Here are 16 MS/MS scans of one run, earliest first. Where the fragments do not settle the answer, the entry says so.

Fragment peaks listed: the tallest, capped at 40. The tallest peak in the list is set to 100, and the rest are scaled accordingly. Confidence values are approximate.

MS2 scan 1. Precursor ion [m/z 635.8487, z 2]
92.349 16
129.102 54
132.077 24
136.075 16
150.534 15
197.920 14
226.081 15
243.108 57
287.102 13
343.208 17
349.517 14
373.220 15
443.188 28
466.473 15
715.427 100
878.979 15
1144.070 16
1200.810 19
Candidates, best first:
1. NQAEIPFKPAR | good
Mass error: -0.1 ppm
Peak identities: b2-NH3 226.081, b2 243.108, y3 343.208, b4 443.188, y6 715.427

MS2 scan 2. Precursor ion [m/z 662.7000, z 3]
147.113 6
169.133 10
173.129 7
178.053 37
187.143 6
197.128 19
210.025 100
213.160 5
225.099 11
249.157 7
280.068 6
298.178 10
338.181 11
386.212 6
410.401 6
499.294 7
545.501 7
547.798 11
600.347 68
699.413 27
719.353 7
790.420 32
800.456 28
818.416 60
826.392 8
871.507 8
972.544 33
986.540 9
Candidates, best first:
1. YRNPTSVPVTATVTINPR | firm
Mass error: +4.4 ppm
Peak identities: int. VP-CO 169.133, int. VP 197.128, int. PVT 298.178, y3 386.212, y4 499.294, y5 600.347, y6 699.413, b6 719.353, a7 790.420, y7 800.456, b7 818.416, y8 871.507, y9 972.544

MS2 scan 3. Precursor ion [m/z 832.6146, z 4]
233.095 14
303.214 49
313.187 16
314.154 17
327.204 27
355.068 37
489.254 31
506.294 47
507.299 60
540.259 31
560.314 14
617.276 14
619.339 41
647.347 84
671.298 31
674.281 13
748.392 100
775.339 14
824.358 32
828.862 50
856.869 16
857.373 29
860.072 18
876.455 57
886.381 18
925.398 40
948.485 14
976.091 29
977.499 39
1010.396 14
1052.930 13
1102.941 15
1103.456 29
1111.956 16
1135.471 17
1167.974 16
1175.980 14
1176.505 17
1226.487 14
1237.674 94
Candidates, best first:
1. MTVAHMWYDETIHEC[Carbamidomethyl]DTTETQTSQEKR | firm
Mass error: +0.4 ppm
Peak identities: b2 233.095, y2 303.214, b3-H2O 314.154, y8^2 489.254, b5 540.259, y4 560.314, y15^3 617.276, y5 647.347, b6 671.298, b11-H2O^2 674.281, y6 748.392, y20^3 824.358, y14^2 856.869, b7 857.373, y7 876.455, y21^3 886.381, y15^2 925.398, y8 977.499, b16^2 1010.396, b9 1135.471, b19^2 1175.980, b20^2 1226.487

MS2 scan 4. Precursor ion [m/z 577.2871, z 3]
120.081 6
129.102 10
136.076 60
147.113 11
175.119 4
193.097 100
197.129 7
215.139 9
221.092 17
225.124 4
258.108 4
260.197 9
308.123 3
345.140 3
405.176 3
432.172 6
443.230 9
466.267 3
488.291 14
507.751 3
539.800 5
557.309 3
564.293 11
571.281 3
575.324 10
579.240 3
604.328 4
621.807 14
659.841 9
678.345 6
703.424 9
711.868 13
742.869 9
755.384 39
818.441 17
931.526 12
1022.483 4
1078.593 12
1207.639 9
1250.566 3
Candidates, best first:
1. GYSSQEFIDKSPMLK | firm
Mass error: +0.1 ppm
Peak identities: Imm-F 120.081, y1-H2O 129.102, Imm-Y 136.076, y1 147.113, a2 193.097, b2 221.092, int. QE 258.108, y2 260.197, b3 308.123, int. SQE 345.140, int. QEF 405.176, int. SSQE 432.172, y8^2 466.267, y4 488.291, y9^2 539.800, y5-H2O 557.309, precursor-H2O^3 571.281, y5 575.324, y10^2 604.328, y11-NH3^2 659.841, y6 703.424, y12^2 711.868, y13^2 755.384, y7 818.441, y8 931.526, y9 1078.593, y10 1207.639

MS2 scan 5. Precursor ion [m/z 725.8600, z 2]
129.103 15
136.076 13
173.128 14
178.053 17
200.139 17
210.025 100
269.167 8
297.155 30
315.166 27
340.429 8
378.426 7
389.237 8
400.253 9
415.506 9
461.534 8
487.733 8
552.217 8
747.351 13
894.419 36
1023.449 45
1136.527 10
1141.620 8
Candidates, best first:
1. VTNIEFDENLEK | good
Mass error: +4.6 ppm
Peak identities: y1-H2O 129.103, a2 173.128, b3-H2O 297.155, b3 315.166, y3 389.237, y6 747.351, y7 894.419, y8 1023.449, y9 1136.527

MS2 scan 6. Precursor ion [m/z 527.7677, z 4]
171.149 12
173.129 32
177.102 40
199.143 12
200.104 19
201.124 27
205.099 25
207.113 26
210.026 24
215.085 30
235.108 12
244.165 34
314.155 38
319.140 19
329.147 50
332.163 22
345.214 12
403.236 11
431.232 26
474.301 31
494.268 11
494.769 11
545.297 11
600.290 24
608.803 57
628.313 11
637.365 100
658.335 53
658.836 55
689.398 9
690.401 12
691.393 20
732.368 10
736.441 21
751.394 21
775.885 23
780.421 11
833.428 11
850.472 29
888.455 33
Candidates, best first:
1. MTVVQSFVNDVHYKDTPK | firm
Mass error: +0.4 ppm
Peak identities: a2 205.099, b2-H2O 215.085, y2 244.165, b3-H2O 314.155, int. VND 329.147, b3 332.163, y3 345.214, a4 403.236, b4 431.232, y8^2 494.268, y8^2 isotope 494.769, y10-NH3^2 600.290, y10^2 608.803, b6-H2O 628.313, y11^2 658.335, y11^2 isotope 658.836, y6 751.394, y7 888.455

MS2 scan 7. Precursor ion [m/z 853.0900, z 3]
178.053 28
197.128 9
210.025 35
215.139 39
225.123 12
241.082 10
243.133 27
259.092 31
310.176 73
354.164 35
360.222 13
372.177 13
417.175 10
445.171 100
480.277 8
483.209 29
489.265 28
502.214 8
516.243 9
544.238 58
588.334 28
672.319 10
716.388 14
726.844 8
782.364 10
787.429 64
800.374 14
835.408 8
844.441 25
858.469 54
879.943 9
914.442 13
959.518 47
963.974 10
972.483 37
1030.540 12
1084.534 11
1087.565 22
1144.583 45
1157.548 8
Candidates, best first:
1. ELEELGEKLDEQGGATAAQVEVNK | firm
Mass error: -2.9 ppm
Peak identities: a2 215.139, b2-H2O 225.123, int. EE-H2O 241.082, b2 243.133, int. EE 259.092, b3-H2O 354.164, y3 360.222, b3 372.177, b4-H2O 483.209, y4 489.265, y5 588.334, y6 716.388, b13-H2O^2 726.844, b7-H2O 782.364, y7 787.429, b7 800.374, y8 858.469, y9 959.518, y19-NH3^2 963.974, y19^2 972.483, y10 1030.540, y21-H2O^2 1084.534, y11 1087.565, y12 1144.583

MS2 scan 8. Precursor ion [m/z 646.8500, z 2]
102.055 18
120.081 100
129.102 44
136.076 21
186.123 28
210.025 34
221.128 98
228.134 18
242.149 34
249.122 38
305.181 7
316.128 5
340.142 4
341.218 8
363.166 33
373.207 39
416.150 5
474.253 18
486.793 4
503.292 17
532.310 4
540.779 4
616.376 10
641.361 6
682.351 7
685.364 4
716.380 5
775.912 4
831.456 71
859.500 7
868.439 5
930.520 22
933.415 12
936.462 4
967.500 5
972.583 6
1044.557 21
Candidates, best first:
1. TFNVGELNLASK | good
Mass error: +6.4 ppm
Peak identities: Imm-E 102.055, Imm-F 120.081, y1-H2O 129.102, a2 221.128, int. LN 228.134, b2 249.122, y3 305.181, int. LNL 341.218, b3 363.166, y5 532.310, y8 831.456, y9 930.520, y10 1044.557

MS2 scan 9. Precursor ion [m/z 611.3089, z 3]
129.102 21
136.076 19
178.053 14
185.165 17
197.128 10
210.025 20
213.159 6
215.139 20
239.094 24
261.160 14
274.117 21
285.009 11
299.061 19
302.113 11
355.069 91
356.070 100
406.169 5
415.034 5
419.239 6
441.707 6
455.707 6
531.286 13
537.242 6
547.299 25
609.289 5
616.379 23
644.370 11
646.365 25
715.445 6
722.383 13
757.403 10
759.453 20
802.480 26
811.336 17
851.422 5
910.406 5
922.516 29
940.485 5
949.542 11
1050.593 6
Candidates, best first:
1. DWEKDHVYLVQFPR | firm
Mass error: -0.2 ppm
Peak identities: Imm-Y 136.076, a2 274.117, b2 302.113, b6^2 406.169, y3 419.239, b7^2 455.707, b8^2 537.242, y4 547.299, y5 646.365, y6 759.453, b6 811.336, b7 910.406, y7 922.516

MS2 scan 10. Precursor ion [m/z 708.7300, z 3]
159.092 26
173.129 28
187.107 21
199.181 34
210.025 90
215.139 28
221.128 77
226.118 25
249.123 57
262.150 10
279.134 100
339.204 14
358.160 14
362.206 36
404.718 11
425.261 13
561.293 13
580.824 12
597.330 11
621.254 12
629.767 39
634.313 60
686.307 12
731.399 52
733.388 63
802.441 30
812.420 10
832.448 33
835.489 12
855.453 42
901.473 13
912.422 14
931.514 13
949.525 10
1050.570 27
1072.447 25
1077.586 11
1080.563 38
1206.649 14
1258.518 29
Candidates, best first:
1. KEDQIQLPQIVVVGSQSAGK | good
Mass error: +4.5 ppm
Peak identities: y2-NH3 187.107, int. QLP 339.204, y4 362.206, b10^2 597.330, y7 634.313, y8 733.388, y9 832.448, b7 855.453, y10 931.514, b9 1080.563
Further peaks fit a co-eluting peptide: ISKVDQHIGVTFAGLIADSR, charge 3, m/z 709.72; its peaks: y2 262.150, y5 561.293, y7 731.399, y8 802.441, y12 1206.649

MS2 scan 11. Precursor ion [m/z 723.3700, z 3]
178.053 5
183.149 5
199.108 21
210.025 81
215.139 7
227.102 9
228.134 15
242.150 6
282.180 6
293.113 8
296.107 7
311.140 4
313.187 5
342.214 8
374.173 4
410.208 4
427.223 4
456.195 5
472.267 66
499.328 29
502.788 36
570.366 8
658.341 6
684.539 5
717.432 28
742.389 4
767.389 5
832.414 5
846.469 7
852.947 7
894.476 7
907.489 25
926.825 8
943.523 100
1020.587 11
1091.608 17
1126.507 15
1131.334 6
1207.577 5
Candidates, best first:
1. MDKEYSTITGVPEFAPLAAK | good
Mass error: +0.5 ppm
Peak identities: int. PE-CO 199.108, int. TI 215.139, int. PE 227.102, int. APL 282.180, int. EY 293.113, int. PEF 374.173, y9^2 472.267, y5 499.328, y6 570.366, y7 717.432, y8 846.469, y9 943.523, b10 1126.507, b11-H2O 1207.577

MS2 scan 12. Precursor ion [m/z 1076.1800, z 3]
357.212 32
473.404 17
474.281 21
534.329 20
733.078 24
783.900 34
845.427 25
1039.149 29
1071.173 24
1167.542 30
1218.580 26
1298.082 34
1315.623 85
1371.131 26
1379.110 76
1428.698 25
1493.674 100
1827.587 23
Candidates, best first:
1. LKDIYC[Carbamidomethyl]TSTGVEYMHLNNLEQQDWIR | tentative
Peak identities: b3 357.212, y3 474.281, y6 845.427, y10 1315.623, y22^2 1379.110, y11 1428.698

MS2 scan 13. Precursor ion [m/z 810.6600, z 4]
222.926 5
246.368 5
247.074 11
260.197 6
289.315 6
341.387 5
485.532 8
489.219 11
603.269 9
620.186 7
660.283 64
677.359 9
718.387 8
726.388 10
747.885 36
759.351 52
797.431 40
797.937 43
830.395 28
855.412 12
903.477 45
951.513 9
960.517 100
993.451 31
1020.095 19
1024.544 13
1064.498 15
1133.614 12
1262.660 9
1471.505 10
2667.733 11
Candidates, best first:
1. WRAPPGWFVKPATVPDLWAAYAVGNPGC[Carbamidomethyl]R | good
Mass error: -5.5 ppm
Peak identities: y4 489.219, y5 603.269, y6 660.283, b13^2 747.885, y7 759.351, b14^2 797.431, b14^2 isotope 797.937, y8 830.395, b16^2 903.477, b17-NH3^2 951.513, y9 993.451, y10 1064.498

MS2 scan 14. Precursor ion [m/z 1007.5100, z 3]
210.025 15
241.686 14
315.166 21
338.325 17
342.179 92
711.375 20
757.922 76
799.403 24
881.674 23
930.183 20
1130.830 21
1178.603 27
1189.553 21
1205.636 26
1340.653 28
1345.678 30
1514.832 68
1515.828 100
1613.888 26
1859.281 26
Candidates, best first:
1. NVQIC[Carbamidomethyl]NAMFDVDVPIVNGDSVSMVIRK | tentative
Peak identities: b3 342.179, y14^2 757.922, y11 1205.636, y14 1514.832, y14 isotope 1515.828, y15 1613.888

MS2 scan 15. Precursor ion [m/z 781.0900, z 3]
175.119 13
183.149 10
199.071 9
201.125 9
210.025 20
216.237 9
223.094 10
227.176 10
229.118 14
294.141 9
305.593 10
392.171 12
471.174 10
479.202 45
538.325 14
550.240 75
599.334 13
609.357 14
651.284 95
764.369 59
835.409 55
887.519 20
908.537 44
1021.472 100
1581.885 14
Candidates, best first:
1. LKDEIPLVLDALGEALTASGC[Carbamidomethyl]R | good
Mass error: +5.2 ppm
Peak identities: y1 175.119, int. LD-CO 201.125, int. LD 229.118, y3 392.171, y4 479.202, int. PLVLD 538.325, y5 550.240, b5 599.334, int. PLVLDA 609.357, y6 651.284, y7 764.369, y8 835.409, b8 908.537, y10 1021.472

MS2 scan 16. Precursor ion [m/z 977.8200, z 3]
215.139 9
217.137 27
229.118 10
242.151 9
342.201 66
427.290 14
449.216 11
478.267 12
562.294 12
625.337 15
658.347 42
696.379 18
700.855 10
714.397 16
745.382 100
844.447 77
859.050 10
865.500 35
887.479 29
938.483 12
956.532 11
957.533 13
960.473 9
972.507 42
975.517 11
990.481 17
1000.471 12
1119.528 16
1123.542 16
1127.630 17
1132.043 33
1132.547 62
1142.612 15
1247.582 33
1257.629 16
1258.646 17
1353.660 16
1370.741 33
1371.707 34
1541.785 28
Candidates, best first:
1. ILDIVDPNRDGYVTLQEYMAFMISK | good
Mass error: -6.0 ppm
Peak identities: b3 342.201, y4 478.267, y5 625.337, y6 696.379, y8 990.481, y9 1119.528, y19-NH3^2 1123.542, y19^2 1132.043, y19^2 isotope 1132.547, y10 1247.582, b12-H2O 1353.660, b12 1371.707

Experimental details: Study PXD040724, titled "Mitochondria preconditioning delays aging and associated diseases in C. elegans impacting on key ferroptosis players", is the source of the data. The biological material was derived from Caenorhabditis elegans. About 4000 worms per sample lysed with a TissueLyser II, in-solution tryptic digestion, micro-SPE clean-up, LC-MS/MS on a Q Exactive. The enzyme used for digestion was trypsin. MS instrument: Q Exactive.